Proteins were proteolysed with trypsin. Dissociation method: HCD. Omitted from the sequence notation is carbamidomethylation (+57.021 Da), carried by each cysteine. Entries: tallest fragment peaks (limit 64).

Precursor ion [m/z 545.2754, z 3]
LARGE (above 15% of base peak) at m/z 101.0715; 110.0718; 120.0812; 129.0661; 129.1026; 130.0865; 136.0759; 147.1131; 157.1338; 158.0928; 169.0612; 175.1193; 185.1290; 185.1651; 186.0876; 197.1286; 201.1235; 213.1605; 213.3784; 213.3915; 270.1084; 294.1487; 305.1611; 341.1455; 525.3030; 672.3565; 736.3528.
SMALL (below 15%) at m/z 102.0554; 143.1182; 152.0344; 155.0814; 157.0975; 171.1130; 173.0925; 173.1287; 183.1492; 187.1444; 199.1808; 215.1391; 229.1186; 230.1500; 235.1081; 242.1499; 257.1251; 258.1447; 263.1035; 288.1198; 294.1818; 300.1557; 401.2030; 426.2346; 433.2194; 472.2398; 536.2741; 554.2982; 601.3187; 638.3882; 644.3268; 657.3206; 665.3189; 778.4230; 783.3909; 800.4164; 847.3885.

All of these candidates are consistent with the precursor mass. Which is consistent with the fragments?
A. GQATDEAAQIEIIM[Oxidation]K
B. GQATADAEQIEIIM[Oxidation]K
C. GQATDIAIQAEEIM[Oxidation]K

Chosen: C (GQATDIAIQAEEIM[Oxidation]K). Matched b and y ions by option: 4 for A, 4 for B and 8 for C.

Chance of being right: 99%
Marked peaks: [(147.1131, "y1"), (294.1487, "y2"), (536.2741, "y4"), (665.3189, "y5"), (736.3528, "y6"), (186.0876, "b2"), (257.1251, "b3"), (657.3206, "b7"), (129.1026, "y1-H2O"), (130.0865, "y1-NH3"), (230.1500, "y2-CH4SO"), (601.3187, "y5-CH4SO"), (672.3565, "y6-CH4SO"), (800.4164, "y7-CH4SO"), (847.3885, "y7-NH3"), (169.0612, "b2-NH3"), (341.1455, "b4-NH3"), (158.0928, "a2"), (270.1084, "internal ATD-H2O"), (288.1198, "internal ATD"), (300.1557, "internal DIA"), (401.2030, "internal ATDI"), (101.0715, "immonium Q"), (102.0554, "immonium E")]